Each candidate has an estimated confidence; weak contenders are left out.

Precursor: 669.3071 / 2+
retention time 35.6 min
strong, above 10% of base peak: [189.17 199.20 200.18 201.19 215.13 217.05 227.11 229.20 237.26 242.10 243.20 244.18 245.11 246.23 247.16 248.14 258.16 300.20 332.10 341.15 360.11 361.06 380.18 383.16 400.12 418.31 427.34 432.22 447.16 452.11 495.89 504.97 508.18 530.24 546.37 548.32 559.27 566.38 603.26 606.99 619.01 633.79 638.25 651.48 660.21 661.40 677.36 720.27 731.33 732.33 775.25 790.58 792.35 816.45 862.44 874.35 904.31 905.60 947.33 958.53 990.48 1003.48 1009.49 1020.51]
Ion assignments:
* 1020.51 = y8
* 677.36 = y5
* 546.37 = y4
* 189.17 = b2
* 790.58 = y6
* 905.60 = y7
* 383.16 = y3
* 548.32 = b5
* 300.20 = b3-H2O
* 660.21 = precursor-H2O(2+)
* 619.01 = y10(2+)
* 246.23 = y2
* 1003.48 = y8-NH3
* 792.35 = b7
* 530.24 = b5-H2O
* 229.20 = y2-NH3
Matches:
  TSEDDIMYHVK | confident
Modifications: none | Chemical formula: C57H88N14O21S | Theoretical neutral mass: 1336.5969 Da | Bonds covered: 9 of 10 | Source protein: E3 ubiquitin-protein ligase UHRF1 (Uhrf1, Q8VDF2)

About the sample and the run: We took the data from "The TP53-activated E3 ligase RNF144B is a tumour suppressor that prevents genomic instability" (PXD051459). The material is from Mus musculus. GFP-sorted MEFs lysed in 6 M urea/200 mM ammonium bicarbonate, sonicated, digested with trypsin and Lys-C; 2 µg analysed label-free by LC-MS/MS with a 90 min gradient on an Orbitrap Eclipse; Proteome Discoverer/Mascot search. Recorded for this sample: material: oncogene-expressing (E1A, HRas G12V) mouse embryonic fibroblasts; genotype: Rnf144b knockdown (shRNA); medium: DMEM with 10% FBS. The proteins were cleaved with trypsin. Tandem mass spectra were obtained on Orbitrap Eclipse by means of HCD fragmentation. Expect fragment mass errors of up to 0.5 m/z.